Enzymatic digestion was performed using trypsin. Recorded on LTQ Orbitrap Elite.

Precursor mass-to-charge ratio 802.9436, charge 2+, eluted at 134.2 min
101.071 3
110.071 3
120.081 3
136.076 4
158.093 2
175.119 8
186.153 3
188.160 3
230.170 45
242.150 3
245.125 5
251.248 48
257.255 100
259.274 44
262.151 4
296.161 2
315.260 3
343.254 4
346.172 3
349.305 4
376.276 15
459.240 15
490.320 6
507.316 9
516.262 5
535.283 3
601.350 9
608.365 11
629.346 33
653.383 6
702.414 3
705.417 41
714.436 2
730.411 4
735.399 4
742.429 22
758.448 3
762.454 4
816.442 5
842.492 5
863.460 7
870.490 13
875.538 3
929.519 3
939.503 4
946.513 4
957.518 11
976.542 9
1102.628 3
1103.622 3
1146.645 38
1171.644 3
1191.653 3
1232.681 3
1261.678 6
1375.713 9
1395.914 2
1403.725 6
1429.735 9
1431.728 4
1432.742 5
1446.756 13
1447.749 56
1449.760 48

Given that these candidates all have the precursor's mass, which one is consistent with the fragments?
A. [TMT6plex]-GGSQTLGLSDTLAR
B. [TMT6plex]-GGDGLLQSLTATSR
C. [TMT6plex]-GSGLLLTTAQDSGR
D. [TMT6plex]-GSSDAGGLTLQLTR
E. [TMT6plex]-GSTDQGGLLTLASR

B ([TMT6plex]-GGDGLLQSLTATSR). A count of matched b and y ions gives 2 for A, 15 for B, 1 for C, 1 for D and 2 for E.

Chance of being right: 99%
Ions assigned: 101.071 is immonium Q | 158.093 is y(1)-NH3 | 175.119 is y(1) | 230.170 is tag ion | 245.125 is y(2)-NH3 | 262.151 is y(2) | 346.172 is y(3)-NH3 | 459.240 is b(3) | 516.262 is b(4) | 535.283 is y(5) | 601.350 is a(5) | 629.346 is b(5) | 714.436 is a(6) | 735.399 is y(7) | 742.429 is b(6) | 842.492 is a(7) | 863.460 is y(8) | 870.490 is b(7) | 939.503 is b(8)-H2O | 957.518 is b(8) | 976.542 is y(9) | 1146.645 is y(11) | 1171.644 is b(10) | 1261.678 is y(12)